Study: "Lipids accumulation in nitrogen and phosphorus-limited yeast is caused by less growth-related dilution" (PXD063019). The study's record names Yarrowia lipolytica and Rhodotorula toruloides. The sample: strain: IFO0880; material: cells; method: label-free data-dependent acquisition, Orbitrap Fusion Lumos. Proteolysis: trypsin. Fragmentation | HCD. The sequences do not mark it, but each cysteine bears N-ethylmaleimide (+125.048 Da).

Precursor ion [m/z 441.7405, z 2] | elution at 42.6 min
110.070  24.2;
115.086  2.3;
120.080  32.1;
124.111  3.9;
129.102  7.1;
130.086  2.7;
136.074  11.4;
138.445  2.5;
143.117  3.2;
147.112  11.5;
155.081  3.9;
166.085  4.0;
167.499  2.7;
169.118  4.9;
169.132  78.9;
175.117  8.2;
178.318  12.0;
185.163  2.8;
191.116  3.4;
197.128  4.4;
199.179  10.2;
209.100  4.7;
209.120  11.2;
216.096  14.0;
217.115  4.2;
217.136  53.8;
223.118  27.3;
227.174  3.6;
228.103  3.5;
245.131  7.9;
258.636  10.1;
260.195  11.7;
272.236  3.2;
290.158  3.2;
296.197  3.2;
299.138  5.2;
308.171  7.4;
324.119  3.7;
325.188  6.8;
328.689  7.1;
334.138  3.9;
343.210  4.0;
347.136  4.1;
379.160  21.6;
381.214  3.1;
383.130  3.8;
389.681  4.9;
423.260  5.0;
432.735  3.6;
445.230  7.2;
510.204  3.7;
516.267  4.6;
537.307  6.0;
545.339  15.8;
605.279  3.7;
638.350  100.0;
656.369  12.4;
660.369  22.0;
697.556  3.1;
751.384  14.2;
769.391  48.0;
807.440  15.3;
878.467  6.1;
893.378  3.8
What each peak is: 147.112 y(1) +K | 260.195 y(2) +L | 423.260 y(3) +Y | 537.307 y(4) +N | 638.350 y(5) +T | 769.391 y(6) +M | 245.131 b(2) +LM | 129.102 y(1)-H2O | 130.086 y(1)-NH3 | 751.384 y(6)-H2O | 605.279 b(5)-H2O | 217.136 a(2) | 432.735 precursor-H2O 2+ | 347.136 internal-MTN | 379.160 internal-TNY | 510.204 internal-MTNY | 136.074 immonium Y
Top candidate: LMTNYLK (0.99)
Mods: none; Mass error: -1.8 ppm; Explained intensity: 42%; Backbone bonds with an ion: 6 of 6; Neutral mass: 881.466 Da; Order not shown by the fragments: none